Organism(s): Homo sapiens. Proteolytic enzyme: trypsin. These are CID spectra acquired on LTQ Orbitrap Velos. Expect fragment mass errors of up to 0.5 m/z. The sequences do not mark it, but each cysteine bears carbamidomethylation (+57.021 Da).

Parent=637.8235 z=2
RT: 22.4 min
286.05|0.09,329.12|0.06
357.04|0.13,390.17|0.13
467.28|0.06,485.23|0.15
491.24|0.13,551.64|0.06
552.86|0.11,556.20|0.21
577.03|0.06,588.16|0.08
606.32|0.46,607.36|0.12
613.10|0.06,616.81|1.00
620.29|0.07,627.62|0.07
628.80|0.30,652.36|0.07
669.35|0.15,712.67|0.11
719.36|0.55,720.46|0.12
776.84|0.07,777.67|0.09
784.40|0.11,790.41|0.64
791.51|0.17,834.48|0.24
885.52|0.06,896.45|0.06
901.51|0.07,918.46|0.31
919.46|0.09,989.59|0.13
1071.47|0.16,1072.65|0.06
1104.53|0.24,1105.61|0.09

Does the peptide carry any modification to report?
Negative.

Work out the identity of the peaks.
{"y3 +SRK": 390.17, "y6 +EEA": 719.36, "y7 +A": 790.41, "y8 +Q": 918.46, "y9 +A": 989.59, "y10++ +L": 551.64, "b3 +GDL": 286.05, "b4 +A": 357.04, "b5 +Q": 485.23, "b6 +A": 556.20, "b9 +EEA": 885.52, "y8-NH3": 901.51, "b5-H2O": 467.28, "a4": 329.12, "precursor-H2O++": 628.80, "y6 isotope": 720.46, "y7 isotope": 791.51, "y8 isotope": 919.46}

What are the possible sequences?
#1 GDLAQAEEASRK	high, 99%